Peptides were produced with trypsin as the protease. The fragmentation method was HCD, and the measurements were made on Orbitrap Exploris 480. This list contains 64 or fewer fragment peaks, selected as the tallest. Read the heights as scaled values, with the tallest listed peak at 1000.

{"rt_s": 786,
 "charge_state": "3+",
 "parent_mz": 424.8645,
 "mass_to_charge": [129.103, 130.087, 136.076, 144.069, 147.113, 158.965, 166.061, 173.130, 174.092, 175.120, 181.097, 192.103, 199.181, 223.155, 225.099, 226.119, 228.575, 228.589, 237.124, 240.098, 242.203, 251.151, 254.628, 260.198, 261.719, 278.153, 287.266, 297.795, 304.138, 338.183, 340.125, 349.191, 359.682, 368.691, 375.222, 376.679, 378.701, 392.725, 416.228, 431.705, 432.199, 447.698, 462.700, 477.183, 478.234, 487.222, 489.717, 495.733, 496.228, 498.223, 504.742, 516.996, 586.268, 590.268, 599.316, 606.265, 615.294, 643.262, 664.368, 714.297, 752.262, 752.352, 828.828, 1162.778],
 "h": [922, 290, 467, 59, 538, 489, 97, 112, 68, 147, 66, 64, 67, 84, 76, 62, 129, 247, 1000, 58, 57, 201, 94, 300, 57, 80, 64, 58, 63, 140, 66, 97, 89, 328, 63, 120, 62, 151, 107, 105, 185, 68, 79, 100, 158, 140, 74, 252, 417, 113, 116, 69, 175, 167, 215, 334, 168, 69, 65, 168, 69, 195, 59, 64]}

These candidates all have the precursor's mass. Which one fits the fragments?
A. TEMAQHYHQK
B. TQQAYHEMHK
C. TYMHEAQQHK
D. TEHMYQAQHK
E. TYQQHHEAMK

The answer is E. b and y ions matched in the spectrum: 2 for A, 2 for B, 3 for C, 2 for D and 11 for E.

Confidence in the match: 0.99
Fragment ions:
* 147.113 = y1+
* 278.153 = y2+
* 349.191 = y3+
* 478.234 = y4+
* 615.294 = y5+
* 752.352 = y6+
* 376.679 = y6++
* 504.742 = y8++
* 586.268 = y9++
* 462.700 = b7++
* 498.223 = b8++
* 129.103 = y1-H2O+
* 130.087 = y1-NH3+
* 431.705 = y7-H2O++
* 432.199 = y7-NH3++
* 495.733 = y8-H2O++
* 496.228 = y8-NH3++
* 237.124 = a2+
* 136.076 = immonium Y